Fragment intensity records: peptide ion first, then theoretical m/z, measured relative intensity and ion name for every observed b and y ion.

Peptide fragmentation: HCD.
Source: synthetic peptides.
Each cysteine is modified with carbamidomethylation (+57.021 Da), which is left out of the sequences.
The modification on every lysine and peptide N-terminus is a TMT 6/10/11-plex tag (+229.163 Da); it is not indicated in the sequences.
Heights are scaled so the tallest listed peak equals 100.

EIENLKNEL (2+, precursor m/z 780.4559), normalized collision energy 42
359.213 100 b1
472.297 36 b2
593.366 14 b6^2
601.339 49 b3
650.387 14 b7^2
714.909 10 b8^2
715.382 66 b4
732.445 23 y4
828.466 29 b5
959.572 11 y6
1088.615 12 y7
1201.699 10 y8

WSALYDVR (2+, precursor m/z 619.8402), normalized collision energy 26
175.119 5 y1
274.187 100 y2
416.250 3 b1
503.282 1 b2
574.319 2 b3
687.403 4 b4
823.431 3 y7
850.466 2 b5
965.493 89 b6
1064.561 3 b7

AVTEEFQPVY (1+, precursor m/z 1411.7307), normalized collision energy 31
281.150 2 y2
301.207 17 b1
378.202 5 y3
400.276 25 b2
501.323 16 b3
630.366 34 b4
759.409 89 b5
906.477 74 b6
1034.536 100 b7
1131.588 5 b8
1230.657 10 b9

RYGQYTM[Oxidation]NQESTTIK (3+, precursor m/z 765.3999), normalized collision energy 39
193.639 2 b1^2
303.682 3 b3^2
367.711 6 b4^2
376.276 100 y1
386.271 9 b1
449.243 8 b5^2
489.360 47 y2
499.766 18 b6^2
549.335 2 b2
573.284 7 b7^2
590.407 43 y3
606.356 5 b3
630.306 10 b8^2
648.837 17 y9^2
691.455 32 y4
694.335 6 b9^2
734.415 8 b4
758.856 8 b10^2
778.487 54 y5
802.372 3 b11^2
897.478 6 b5
907.530 24 y6
998.526 5 b6
1035.588 4 y7
1149.631 2 y8

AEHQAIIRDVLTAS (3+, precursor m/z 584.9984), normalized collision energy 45
106.050 24 y1
177.087 14 y2
278.135 1 y3
284.158 19 b3^2
301.207 29 b1
348.187 46 b4^2
383.706 40 b5^2
430.250 100 b2
440.248 13 b6^2
496.790 2 b7^2
567.309 49 b3
574.841 6 b8^2
632.354 62 b9^2
681.888 12 b10^2
695.367 7 b4
738.430 4 b11^2
761.415 1 y7
766.405 7 b5
874.499 3 y8
879.489 4 b6
987.583 2 y9
992.573 3 b7
1058.620 3 y10

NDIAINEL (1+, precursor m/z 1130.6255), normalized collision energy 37
344.213 10 b1
459.240 100 b2
572.324 38 b3
643.361 44 b4
756.445 7 b5
870.488 5 b6

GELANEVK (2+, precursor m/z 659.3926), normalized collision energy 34
287.192 17 b1
376.276 100 y1
416.234 84 b2
475.344 65 y2
529.318 56 b3
600.355 46 b4
604.387 22 y3
714.398 30 b5
718.430 44 y4
789.467 48 y5
843.441 63 b6
902.551 41 y6
942.509 43 b7
1031.593 5 y7

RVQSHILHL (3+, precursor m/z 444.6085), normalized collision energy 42
132.102 4 y1
193.639 2 b1^2
269.161 19 y2
307.203 3 b3^2
350.719 12 b4^2
382.245 4 y3
386.271 3 b1
419.248 100 b5^2
475.790 16 b6^2
485.340 3 b2
532.332 2 b7^2
613.398 2 b3
700.430 12 b4
837.489 17 b5